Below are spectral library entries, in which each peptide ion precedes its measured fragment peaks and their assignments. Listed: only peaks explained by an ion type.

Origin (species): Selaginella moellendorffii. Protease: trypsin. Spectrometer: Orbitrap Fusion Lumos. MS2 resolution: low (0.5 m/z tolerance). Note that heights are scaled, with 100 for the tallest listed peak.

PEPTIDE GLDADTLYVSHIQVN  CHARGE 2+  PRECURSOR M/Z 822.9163
610.51 6 y5
668.59 6 b7-H2O
686.49 12 b7
697.49 18 y6
698.58 9 y6+i
707.67 37 b13(2+)
757.21 100 b14(2+)
796.63 21 y7
797.60 6 y7+i
814.21 16 parent-H2O(2+)
849.61 8 b8
948.72 12 b9
959.72 19 y8
960.80 9 y8+i
1035.79 9 b10
1072.80 7 y9
1172.82 14 b11
1285.92 16 b12
1286.92 9 b12+i
1414.01 50 b13
1414.92 22 b13+i
Assignment confidence: confident